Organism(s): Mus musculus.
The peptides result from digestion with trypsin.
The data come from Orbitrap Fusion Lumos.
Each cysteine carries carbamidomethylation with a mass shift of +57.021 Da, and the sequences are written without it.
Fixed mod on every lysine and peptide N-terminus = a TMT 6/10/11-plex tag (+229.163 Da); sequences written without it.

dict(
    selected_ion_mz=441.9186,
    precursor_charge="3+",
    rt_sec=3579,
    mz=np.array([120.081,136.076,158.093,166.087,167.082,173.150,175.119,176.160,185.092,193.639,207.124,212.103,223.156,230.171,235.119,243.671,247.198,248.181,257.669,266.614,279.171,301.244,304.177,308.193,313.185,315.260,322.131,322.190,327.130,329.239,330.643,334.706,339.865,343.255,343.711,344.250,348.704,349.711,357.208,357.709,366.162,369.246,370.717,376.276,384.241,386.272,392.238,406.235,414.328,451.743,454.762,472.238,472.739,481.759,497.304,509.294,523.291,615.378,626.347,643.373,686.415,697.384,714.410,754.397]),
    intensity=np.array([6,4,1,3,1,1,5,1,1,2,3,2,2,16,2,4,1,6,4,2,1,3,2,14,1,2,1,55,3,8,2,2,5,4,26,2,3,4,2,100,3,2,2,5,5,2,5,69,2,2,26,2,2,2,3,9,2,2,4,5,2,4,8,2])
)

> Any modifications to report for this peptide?
No, none.

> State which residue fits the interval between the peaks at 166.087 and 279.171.
Here the gap is 113.084, a match for leucine or isoleucine (L/I) with its residue mass of 113.084.

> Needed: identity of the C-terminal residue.
F (phenylalanine).

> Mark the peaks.
- y1 +F, 166.087
- y2 +I, 279.171
- b1 +R, 386.272
- b1^2, 193.639
- b2^2 +Q, 257.669
- b3 +E, 643.373
- b3^2, 322.190
- b4 +A, 714.410
- b4^2, 357.709
- b5^2 +P, 406.235
- b6^2 +P, 454.762
- b7^2 +H, 523.291
- b2-NH3, 497.304
- b3-NH3, 626.347
- b3-H2O^2, 313.185
- b4-NH3, 697.384
- b4-H2O^2, 348.704
- a3, 615.378
- a4, 686.415
- int. PH-CO, 207.124
- int. PH, 235.119
- immonium F, 120.081
- tag ion, 230.171

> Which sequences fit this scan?
RQEAPPHIF
Assignment confidence: 0.99
Other candidates: nothing close

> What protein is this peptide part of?
Myosin-2 (Myh2, G3UW82), residues 148 to 156; it is shared, with other genes numbering 5.